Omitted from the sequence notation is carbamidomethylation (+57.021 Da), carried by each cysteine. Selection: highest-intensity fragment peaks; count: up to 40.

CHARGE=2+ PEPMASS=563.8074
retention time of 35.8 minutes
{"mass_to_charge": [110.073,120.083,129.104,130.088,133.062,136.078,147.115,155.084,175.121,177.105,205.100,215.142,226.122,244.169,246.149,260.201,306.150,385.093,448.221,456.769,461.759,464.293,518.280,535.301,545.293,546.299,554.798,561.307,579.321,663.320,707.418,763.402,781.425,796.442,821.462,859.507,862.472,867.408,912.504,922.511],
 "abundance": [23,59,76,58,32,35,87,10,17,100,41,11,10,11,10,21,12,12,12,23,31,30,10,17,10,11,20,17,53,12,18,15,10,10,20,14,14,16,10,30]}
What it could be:
- GFTNKN[Deamidated]GFIK	very strong
Precursor error: +16.3 ppm | Bonds covered: 7 of 9
Matched peaks: imm(F) 120.083 | y1-H2O 129.104 | y1-NH3 130.088 | y1 147.115 | a2 177.105 | b2 205.100 | y2 260.201 | b3 306.150 | y8 2+ 461.759 | y4 464.293 | p-H2O 2+ 554.798 | y5 579.321 | b6 663.320 | y6 707.418 | y7 821.462 | b8 867.408 | y8 922.511

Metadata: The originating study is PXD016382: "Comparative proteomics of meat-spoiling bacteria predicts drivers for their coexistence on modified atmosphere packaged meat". Sample details: material: bacterial cells; medium: meat simulation medium; time: exponential growth phase. The sample was digested using trypsin. How were the spectra acquired? On Q Exactive HF-X, using HCD.